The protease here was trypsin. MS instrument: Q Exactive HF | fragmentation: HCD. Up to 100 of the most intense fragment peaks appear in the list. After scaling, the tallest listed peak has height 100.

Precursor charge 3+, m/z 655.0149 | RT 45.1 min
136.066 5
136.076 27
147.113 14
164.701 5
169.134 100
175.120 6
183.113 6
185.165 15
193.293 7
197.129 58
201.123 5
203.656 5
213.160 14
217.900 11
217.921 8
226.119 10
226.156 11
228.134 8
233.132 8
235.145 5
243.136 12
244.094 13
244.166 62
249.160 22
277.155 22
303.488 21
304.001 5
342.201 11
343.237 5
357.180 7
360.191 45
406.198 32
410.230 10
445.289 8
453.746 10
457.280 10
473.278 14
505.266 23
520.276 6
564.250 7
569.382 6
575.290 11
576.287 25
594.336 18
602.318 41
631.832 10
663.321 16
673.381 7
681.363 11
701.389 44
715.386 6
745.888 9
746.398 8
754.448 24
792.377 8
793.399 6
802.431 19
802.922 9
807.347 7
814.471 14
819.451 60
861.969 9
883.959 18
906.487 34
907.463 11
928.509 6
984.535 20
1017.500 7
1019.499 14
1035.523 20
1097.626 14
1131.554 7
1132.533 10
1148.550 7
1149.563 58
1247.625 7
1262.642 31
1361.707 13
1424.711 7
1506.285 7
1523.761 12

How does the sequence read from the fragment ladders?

The precursor m/z of 655.0149 at charge 3+ translates to a neutral mass of 1962.023 Da.

Reading the y ions from the C-terminus, with water plus a proton (19.018) as the start:
y1 147.113: +128.095 = K
y2 244.166: +97.053 = P
y3 343.237: +99.071 = V
y4 457.280: +114.043 = N
y5 594.336: +137.056 = H
y7 819.451: +225.115 = perhaps P + Q (order unknown)
y8 906.487: +87.036 = S
y9 1035.523: +129.036 = E
y10 1149.563: +114.040 = N
y11 1262.642: +113.079 = L/I
y12 1361.707: +99.065 = V
From the last y ion to the intact peptide (MH+): 601.32 = unidentified residues

b series, reading in from the N-terminus, initial value a proton (1.007):
b2 197.129: +196.122 = perhaps P + V (order unknown)
b3 360.191: +163.062 = Y
b4 473.278: +113.087 = L/I
b5 602.318: +129.040 = E
b6 701.389: +99.071 = V
b7 814.471: +113.082 = L/I
b8 928.509: +114.038 = N

These steps get as far as (196.122 Da)YLEVLNES(225.115 Da)HNVPK, leaving the gaps open. Any L could be I.

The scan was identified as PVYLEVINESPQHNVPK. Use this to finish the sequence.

PV weighs 196.121, for the gap of 196.122.
PQ weighs 225.111, for the gap of 225.115.
Total: 1962.021 Da calculated, 1962.023 Da from the precursor.

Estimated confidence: very high, 99%
Peak labels: {"169.134": "a2", "244.166": "y2", "819.451": "y7", "1149.563": "y10", "197.129": "b2", "360.191": "b3", "701.389": "b6", "602.318": "b5", "906.487": "y8", "406.198": "int. YLE", "1262.642": "y11", "136.076": "immonium Y", "576.287": "int. PQHNV", "505.266": "int. VYLE", "249.160": "int. YL-CO", "277.155": "int. YL", "1035.523": "y9", "802.431": "y14 2+", "883.959": "y15 2+", "594.336": "y5", "185.165": "int. VI-CO", "473.278": "b4", "213.160": "int. VI", "147.113": "y1", "814.471": "b7", "1361.707": "y12", "244.094": "int. NE", "243.136": "int. LE", "226.156": "y2-H2O", "342.201": "int. LEV", "681.363": "y12 2+", "575.290": "y10 2+", "1132.533": "y10-NH3", "226.119": "int. PQ", "631.832": "y11 2+", "457.280": "y4", "410.230": "y7 2+", "453.746": "y8 2+", "745.888": "y13 2+", "228.134": "int. IN", "1131.554": "y10-H2O", "1017.500": "y9-H2O", "357.180": "int. INE", "928.509": "b8", "343.237": "y3"}